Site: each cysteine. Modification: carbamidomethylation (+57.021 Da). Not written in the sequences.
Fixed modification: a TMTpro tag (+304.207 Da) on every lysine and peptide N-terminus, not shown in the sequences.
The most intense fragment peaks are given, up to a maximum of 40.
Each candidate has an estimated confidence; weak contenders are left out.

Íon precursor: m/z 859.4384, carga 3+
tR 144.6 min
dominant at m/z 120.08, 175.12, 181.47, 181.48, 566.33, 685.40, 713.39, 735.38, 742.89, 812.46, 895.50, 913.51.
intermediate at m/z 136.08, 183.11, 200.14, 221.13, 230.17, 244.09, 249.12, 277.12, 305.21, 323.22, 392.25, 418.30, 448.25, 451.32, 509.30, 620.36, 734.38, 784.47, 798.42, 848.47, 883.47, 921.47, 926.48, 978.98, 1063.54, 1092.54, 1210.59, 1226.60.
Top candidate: SIDDLEDQLYHQLEQNRR
Reliability: 0.90
PTMs: only the fixed ones; Chemical formula: C103[13C]7H175N31[15N]2O38; Precursor mass error: -0.7 ppm; Intensity explained: 37%; Bond coverage: 6 of 17; Protein match: Tropomyosin 1, alpha (Tpm1, E9Q452); Residues: 252-269; Taxon: Mus musculus; Neutral mass: 2575.293 Da
Interpreted peaks:
- immonium Y, 136.08
- y1, 175.12
- cleaved tag, 305.21
- b1, 392.25
- b3, 620.36
- y11-NH3^2+, 734.38
- b4, 735.38
- y11^2+, 742.89
- y6-NH3, 798.42
- b5, 848.47
- y14^2+, 921.47
- y7-NH3, 926.48
- y15^2+, 978.98
- y8-NH3, 1063.54
- b7, 1092.54
- y9-NH3, 1226.60

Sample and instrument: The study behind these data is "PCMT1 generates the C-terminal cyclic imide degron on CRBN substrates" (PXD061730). The study's record names Homo sapiens and Mus musculus. Experimental condition: run type: fraction series; material: hippocampus; tmt channels: wild type and Crbn knockout mice (4 each); fraction: 14. The proteins were cleaved with trypsin. Fragmentation: HCD; instrument: Orbitrap Eclipse.